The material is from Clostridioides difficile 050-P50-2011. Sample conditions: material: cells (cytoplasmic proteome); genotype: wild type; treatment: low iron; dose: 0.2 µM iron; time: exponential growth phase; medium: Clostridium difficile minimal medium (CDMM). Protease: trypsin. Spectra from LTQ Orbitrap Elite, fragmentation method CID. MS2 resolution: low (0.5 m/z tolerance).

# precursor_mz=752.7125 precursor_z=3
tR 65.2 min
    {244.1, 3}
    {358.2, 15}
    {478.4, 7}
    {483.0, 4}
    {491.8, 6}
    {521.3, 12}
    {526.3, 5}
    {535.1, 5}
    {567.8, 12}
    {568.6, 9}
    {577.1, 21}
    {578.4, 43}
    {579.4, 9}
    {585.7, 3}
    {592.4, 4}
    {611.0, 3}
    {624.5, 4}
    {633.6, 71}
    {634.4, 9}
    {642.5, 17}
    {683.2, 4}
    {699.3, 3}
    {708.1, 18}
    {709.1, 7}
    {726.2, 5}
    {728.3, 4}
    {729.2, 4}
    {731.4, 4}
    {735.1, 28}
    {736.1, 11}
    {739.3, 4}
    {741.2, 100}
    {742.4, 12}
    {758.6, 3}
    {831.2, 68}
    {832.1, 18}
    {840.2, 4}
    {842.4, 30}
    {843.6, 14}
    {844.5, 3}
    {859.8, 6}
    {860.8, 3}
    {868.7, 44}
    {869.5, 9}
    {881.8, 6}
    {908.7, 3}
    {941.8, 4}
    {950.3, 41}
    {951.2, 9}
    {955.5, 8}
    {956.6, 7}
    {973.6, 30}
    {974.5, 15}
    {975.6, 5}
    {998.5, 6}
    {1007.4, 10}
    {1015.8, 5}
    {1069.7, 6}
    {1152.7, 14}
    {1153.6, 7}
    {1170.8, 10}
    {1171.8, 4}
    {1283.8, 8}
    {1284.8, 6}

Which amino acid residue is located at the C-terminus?
K = lysine.

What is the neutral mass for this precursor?
The value is 2255.116 Da, the product of (m/z − 1.00728) and 3.

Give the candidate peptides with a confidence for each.
IPVLGGETNTSTIMTYGYNPK (confidence 0.99)

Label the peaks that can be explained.
m/z 244.1: y2
m/z 358.2: y3
m/z 491.8: b10^2
m/z 521.3: y4
m/z 577.1: b12-H2O^2
m/z 578.4: y5
m/z 579.4: y5 13C
m/z 633.6: b13-H2O^2
m/z 642.5: b13^2
m/z 708.1: b14^2
m/z 758.6: b15^2
m/z 831.2: b16-H2O^2
m/z 840.2: b16^2
m/z 842.4: y7
m/z 843.6: y7 13C
m/z 868.7: b17^2
m/z 950.3: b18^2
m/z 955.5: y8-H2O
m/z 973.6: y8
m/z 974.5: y8 13C
m/z 1007.4: b19^2
m/z 1069.7: b11
m/z 1152.7: b12-H2O
m/z 1170.8: b12
m/z 1171.8: b12 13C
m/z 1283.8: b13
m/z 1284.8: b13 13C

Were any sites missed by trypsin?
Missed cleavages: none.

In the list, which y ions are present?
y2, y3, y4, y5, y7 and y8.

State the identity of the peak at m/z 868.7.
You are looking at b17^2 at m/z 868.7, which corresponds to the first 17 residues (IPVLGGETNTSTIMTYG), charge 2+.